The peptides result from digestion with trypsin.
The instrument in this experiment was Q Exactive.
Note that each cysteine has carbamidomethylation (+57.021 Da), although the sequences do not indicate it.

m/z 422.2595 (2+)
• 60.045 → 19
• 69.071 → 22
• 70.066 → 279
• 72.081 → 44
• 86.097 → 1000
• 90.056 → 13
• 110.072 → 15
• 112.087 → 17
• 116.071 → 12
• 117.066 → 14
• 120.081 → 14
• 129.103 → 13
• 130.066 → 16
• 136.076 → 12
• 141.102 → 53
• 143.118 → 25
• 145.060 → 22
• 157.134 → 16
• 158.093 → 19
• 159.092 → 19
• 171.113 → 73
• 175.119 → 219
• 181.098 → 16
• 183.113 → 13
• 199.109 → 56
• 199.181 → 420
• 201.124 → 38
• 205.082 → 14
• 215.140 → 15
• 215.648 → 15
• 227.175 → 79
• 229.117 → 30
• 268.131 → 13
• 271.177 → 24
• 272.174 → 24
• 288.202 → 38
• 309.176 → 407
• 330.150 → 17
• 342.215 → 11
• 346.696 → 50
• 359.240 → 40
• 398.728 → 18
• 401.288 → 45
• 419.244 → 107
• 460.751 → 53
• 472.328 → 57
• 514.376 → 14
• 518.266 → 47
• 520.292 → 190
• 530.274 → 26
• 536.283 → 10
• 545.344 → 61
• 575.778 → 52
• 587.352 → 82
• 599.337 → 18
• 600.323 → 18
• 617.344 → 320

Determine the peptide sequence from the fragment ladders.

In neutral form, the 2+ precursor at m/z 422.2595 has a mass of 842.504 Da.

y series (read from the C-terminus; start 19.018, water plus a proton):
y1 175.119: +156.101 = R
y2 288.202: +113.083 = L/I
y3 419.244: +131.042 = M
y4 520.292: +101.048 = T
y5 617.344: +97.052 = P
End of the y ladder to MH+: 226.17 = perhaps L/I + L/I

The steps fix <226.17>PTMLR, where a mass stands for residues that they leave open. L stands for leucine or isoleucine, which have the same mass.

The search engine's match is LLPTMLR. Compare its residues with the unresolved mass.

226.17 = LL (calculated 226.168)
Its calculated mass is 842.505 Da, and the precursor gives 842.504.

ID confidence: firm
Fragment ions: 70.07: Imm-P, 86.10: Imm-L/I, 112.09: Imm-R-NH3, 158.09: y1-NH3+, 171.11: internal PT-CO, 175.12: y1+, 181.10: internal PT-H2O, 199.11: internal PT, 199.18: a2+, 227.18: b2+, 271.18: y2-NH3+, 288.20: y2+, 309.18: y5++, 330.15: internal PTM, 419.24: y3+, 520.29: y4+, 599.34: y5-H2O+, 600.32: y5-NH3+, 617.34: y5+